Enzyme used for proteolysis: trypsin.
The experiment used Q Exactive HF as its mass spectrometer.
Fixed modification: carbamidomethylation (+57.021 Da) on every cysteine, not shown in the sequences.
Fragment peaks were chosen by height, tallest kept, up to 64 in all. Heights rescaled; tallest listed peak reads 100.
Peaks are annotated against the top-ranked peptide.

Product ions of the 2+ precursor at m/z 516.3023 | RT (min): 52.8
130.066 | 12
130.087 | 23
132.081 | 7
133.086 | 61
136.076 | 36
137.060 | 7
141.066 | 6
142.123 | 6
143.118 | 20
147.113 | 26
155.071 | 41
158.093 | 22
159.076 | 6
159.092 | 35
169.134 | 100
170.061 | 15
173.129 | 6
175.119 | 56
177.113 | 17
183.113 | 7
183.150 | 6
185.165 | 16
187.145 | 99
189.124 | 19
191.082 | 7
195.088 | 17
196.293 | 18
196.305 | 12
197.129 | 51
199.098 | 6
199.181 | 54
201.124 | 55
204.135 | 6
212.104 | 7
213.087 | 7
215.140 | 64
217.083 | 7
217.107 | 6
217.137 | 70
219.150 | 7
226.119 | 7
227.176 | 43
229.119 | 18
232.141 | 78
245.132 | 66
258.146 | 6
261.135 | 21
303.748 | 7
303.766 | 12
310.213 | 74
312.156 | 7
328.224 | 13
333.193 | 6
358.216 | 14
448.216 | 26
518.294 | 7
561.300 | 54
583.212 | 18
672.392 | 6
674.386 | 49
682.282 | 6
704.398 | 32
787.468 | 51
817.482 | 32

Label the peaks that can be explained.
158.093 y1-17, 175.119 y1, 217.137 a2, 232.141 y2, 245.132 b2, 310.213 internal-LIT-18, 328.224 internal-LIT, 358.216 b3, 448.216 y4, 561.300 y5, 674.386 y6, 787.468 y7

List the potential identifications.
* LMILITDGR | 99%